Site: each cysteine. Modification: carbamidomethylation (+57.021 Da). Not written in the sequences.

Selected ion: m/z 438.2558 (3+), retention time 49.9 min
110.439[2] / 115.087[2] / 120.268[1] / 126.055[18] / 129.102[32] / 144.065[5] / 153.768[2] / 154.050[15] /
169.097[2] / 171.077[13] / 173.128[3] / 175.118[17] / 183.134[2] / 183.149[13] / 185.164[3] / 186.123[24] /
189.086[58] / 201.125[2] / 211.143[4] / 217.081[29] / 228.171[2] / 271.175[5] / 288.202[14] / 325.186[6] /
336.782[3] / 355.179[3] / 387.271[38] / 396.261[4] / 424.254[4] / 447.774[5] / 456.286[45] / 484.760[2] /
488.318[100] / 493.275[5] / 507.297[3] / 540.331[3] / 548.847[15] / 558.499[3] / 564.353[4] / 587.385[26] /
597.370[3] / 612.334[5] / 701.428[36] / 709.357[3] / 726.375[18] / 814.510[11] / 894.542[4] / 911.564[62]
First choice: SEGKPLNVTVIR
Chance of being right: 99%
PTMs: none
Calculated monoisotopic mass: 1311.7510 Da
Mass error: -4.2 ppm
Share of listed intensity explained: 82%
Protein: 26S proteasome non-ATPase regulatory subunit 9 (PSMD9, O00233)
Protein positions: 183-194
Observed mass: 1311.746 Da
Residues whose order the peaks leave open: S1-E2, G3-K4
Fragment annotation: int(VT-CO) = 173.128; y1 = 175.118; int(PL-CO) = 183.149; int(GK) = 186.123; a2 = 189.086; int(VT) = 201.125; int(PL) = 211.143; b2 = 217.081; y2-NH3 = 271.175; y2 = 288.202; int(PLN) = 325.186; b7-NH3 2+ = 355.179; y3 = 387.271; int(GKPL) = 396.261; int(PLNV) = 424.254; y8-NH3 2+ = 447.774; y8 2+ = 456.286; y4 = 488.318; y10-NH3 2+ = 540.331; y10 2+ = 548.847; y5 = 587.385; b6 = 612.334; y6 = 701.428; b7 = 726.375; y7 = 814.510; y8-NH3 = 894.542; y8 = 911.564

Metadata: The sample material stems from Homo sapiens. Fragmentation by HCD.